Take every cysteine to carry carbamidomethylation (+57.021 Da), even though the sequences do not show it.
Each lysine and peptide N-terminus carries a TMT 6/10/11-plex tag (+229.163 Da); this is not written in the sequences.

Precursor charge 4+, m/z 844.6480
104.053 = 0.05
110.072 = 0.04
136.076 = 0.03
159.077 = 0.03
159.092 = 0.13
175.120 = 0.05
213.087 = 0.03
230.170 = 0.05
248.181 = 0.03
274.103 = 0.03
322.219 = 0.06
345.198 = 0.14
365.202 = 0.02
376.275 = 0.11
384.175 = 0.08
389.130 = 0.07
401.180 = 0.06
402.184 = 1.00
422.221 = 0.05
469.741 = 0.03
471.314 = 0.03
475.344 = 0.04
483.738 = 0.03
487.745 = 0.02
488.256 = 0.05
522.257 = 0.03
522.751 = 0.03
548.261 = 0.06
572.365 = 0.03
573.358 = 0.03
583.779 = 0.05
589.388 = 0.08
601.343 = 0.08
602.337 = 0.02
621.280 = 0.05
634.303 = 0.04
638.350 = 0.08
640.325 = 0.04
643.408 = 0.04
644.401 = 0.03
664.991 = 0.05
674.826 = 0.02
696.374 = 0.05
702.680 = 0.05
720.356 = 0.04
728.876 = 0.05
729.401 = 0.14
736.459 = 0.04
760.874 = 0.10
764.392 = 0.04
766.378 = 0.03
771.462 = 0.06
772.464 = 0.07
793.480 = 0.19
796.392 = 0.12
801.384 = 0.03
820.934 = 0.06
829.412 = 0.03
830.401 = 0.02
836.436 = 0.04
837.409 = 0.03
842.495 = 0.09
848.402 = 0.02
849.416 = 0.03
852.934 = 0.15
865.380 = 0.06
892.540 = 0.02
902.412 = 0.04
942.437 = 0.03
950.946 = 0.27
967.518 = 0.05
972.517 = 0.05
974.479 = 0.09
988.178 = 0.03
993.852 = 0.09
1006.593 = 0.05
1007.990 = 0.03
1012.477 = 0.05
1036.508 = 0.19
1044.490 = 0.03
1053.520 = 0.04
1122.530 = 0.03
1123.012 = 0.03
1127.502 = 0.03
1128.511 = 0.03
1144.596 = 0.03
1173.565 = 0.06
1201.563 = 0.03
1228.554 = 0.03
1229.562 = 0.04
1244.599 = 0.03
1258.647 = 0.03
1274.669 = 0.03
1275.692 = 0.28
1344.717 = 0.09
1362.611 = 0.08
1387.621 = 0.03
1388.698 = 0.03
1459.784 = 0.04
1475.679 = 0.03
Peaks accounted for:
175.12 → y1
696.37 → y6
1036.51 → y9
1173.57 → y10
1244.60 → y11
801.38 → y15^2+
902.41 → y17^2+
950.95 → y18^2+
634.30 → y18^3+
1122.53 → y21^2+
1201.56 → y23^2+
488.26 → b2
601.34 → b3
729.40 → b4
974.48 → b6
1362.61 → b10
1475.68 → b11
942.44 → y18-17^2+
1044.49 → b7-17
1229.56 → b9-18
274.10 → int. SAD
389.13 → int. SADD
104.05 → imm. M
110.07 → imm. H
136.08 → imm. Y
230.17 → intact tag
Likeliest peptide: EELQNMSADDLPDSASQAAHPQDSALSYR, probability 99%
Formula: C137[13C]4H220N39[15N]O54S
Matched intensity: 25%
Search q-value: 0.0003
Protein: GTPase activating protein and VPS9 domains 1 (Gapvd1, A0A8I5Y674)
Protein positions: 1069-1097
Order not shown by the fragments: E1-E2, N5-M6, S7-A8, D13-S14, A15-A18, P21-D23, S24-Y28
Likely also present: QITAQAWDGTTDYQVEETSR, charge 3, m/z 843.41; its peaks: b2 471.31, b3 572.37, y6 720.36, b5 771.46, b6 842.50

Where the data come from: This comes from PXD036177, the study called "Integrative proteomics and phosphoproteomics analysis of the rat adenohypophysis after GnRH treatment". Species of origin: Rattus norvegicus. Conditions of this sample: material: adenohypophysis; multiplexed conditions: negative control and GnRH (gonadorelin) treated. Peptides were produced with trypsin as the protease. Instrument and fragmentation method: Q Exactive HF, HCD.